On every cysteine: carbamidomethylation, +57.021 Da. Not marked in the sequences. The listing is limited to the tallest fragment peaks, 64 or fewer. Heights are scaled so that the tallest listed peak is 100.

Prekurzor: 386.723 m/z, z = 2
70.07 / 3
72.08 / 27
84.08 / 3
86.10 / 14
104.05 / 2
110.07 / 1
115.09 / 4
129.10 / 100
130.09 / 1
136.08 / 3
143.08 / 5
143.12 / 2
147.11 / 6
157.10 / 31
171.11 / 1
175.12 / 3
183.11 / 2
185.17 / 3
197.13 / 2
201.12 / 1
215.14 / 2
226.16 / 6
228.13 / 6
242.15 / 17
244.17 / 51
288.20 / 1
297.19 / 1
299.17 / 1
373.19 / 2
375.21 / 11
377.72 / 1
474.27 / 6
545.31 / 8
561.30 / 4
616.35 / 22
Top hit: GVAAVMPK [99%]
Molecular formula: C34H61N9O9S
Theoretical neutral mass: 771.4313 Da
Share of listed intensity explained: 89%
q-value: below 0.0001
From protein: Polyribonucleotide nucleotidyltransferase (pnp, Q7MYZ0)
Location: 410-417
Observed mass: 771.431 Da
Residues the ladder does not order: G1-V2
Labelled peaks:
129.10 → a2+
244.17 → y2+
157.10 → b2+
72.08 → immonium V
616.35 → y6+
242.15 → internal VAA
375.21 → y3+
545.31 → y5+
228.13 → b3+
474.27 → y4+
226.16 → y2-H2O+
147.11 → y1+
143.08 → internal AA
115.09 → internal AA-CO
84.08 → immonium K-NH3
70.07 → immonium P
104.05 → immonium M
143.12 → internal VA-CO
373.19 → internal AAVM
299.17 → b4+
171.11 → internal VA
130.09 → y1-NH3+
377.72 → precursor-H2O++

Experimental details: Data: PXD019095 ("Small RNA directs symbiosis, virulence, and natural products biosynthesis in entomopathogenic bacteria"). Sample organism: Photorhabdus laumondii. Cell pellets lysed in deoxycholate buffer, reduced with TCEP, alkylated with chloroacetamide, trypsin digested, desalted on C18 spin columns; nanoLC C18 30 min gradient on Q Exactive Plus, label-free quantification. Proteolytic enzyme: trypsin.